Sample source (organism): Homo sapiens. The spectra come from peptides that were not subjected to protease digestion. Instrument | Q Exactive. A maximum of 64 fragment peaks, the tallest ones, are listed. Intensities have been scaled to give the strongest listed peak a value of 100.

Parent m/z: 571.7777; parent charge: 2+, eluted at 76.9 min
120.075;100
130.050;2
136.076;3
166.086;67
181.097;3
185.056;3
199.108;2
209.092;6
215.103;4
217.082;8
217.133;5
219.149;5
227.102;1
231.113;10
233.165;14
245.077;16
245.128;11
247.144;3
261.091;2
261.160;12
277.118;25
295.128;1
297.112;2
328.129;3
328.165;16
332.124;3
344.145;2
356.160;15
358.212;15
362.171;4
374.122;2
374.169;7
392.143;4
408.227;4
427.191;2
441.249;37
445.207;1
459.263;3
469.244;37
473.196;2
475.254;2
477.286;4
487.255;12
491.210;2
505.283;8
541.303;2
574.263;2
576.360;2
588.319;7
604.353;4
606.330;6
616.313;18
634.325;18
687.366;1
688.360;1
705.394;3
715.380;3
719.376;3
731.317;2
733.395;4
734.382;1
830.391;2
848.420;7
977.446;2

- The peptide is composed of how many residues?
  Residues: 9.

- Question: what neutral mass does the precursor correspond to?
  Neutral mass: 1141.541 Da; formula: (m/z − 1.00728) × 2.

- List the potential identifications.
  EPFLFVDEF
How sure: 0.99

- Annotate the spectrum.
  y1	166.086
y2	295.128
b2	227.102
b3	374.169
b4	487.255
b5	634.325
b6	733.395
b7	848.420
b8	977.446
y2-H2O	277.118
y3-H2O	392.143
y4-H2O	491.210
b2-H2O	209.092
b3-H2O	356.160
b4-H2O	469.244
b5-H2O	616.313
b6-H2O	715.380
a2	199.108
a4	459.263
a5	606.330
a6	705.394
VD internal	215.103
DE-CO internal	217.082
PF-CO internal	217.133
FV-CO internal	219.149
FL-CO internal	233.165
DE internal	245.077
PF internal	245.128
FV internal	247.144
FL internal	261.160
VDE internal	344.145
PFL internal	358.212
FVD internal	362.171
FLF internal	408.227
LFVD internal	475.254
PFLF internal	505.283
PFLFV internal	604.353
PFLFVD internal	719.376

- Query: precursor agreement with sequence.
  Since the calculated m/z is 571.7739, the error works out to +6.7 ppm.